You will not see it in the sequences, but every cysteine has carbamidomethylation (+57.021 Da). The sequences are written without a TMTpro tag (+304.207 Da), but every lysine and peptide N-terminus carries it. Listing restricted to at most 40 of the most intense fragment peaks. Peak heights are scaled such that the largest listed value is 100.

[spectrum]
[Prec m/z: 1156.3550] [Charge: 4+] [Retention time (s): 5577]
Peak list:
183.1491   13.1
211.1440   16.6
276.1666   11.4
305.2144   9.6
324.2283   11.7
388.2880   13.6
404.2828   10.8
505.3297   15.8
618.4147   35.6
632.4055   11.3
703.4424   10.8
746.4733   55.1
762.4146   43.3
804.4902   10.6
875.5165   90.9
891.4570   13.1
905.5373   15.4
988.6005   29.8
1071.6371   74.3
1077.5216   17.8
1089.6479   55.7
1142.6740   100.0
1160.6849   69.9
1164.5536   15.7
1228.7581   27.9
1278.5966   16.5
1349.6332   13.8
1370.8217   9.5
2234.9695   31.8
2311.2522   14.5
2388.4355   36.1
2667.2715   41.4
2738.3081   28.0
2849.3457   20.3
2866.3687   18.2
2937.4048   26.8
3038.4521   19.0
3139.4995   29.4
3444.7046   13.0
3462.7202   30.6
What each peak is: y2 +TR (276.1666), y6 (762.4146), y7 +E (891.4570), y9 +GE (1077.5216), y10 +S (1164.5536), y11 +N (1278.5966), y12 +A (1349.6332), y20 (2234.9695), y21 +K (2667.2715), y22 +A (2738.3081), y23 +Q (2866.3687), y24 +A (2937.4048), y25 +T (3038.4521), y26 +T (3139.4995), y29 +PLL (3462.7202), b1 +V (404.2828), b2 +T (505.3297), b3 +I (618.4147), b4 +Q (746.4733), b5 +E (875.5165), b6 +L (988.6005), b7 +T (1089.6479), b8 +A (1160.6849), b10 +PL (1370.8217), b17 (2388.4355), y23-NH3 (2849.3457), y29-H2O (3444.7046), b7-H2O (1071.6371), b8-H2O (1142.6740), internal PL-CO (183.1491), internal PL (211.1440), internal PLL (324.2283), internal QAK (632.4055), internal AQAK (703.4424), cleaved tag (305.2144)
What it could be:
#1 VTIQELTAPLLTTAQAKPGESQEEEANSGEEPFIETR | high, 99%
Modified residues: only the fixed ones; Molecular formula: C188[13C]14H327N47[15N]4O71; Calculated mass: 4621.3896 Da; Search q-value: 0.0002; From protein: Beclin-1 (Becn1, Q91XJ1); Protein's organism: Rattus norvegicus; Measured neutral mass: 4621.391 Da; Order taken from the database: P9-L10, P18-E25, G29-E30, P32-E35, T36-R37

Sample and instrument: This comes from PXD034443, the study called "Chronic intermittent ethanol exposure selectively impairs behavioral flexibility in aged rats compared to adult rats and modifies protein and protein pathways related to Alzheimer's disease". The sample is from Rattus norvegicus. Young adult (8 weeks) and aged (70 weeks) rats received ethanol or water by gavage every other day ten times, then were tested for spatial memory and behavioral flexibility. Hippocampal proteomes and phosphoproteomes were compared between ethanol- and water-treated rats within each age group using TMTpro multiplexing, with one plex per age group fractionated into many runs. The digest was prepared with trypsin. These spectra were measured on Q Exactive HF.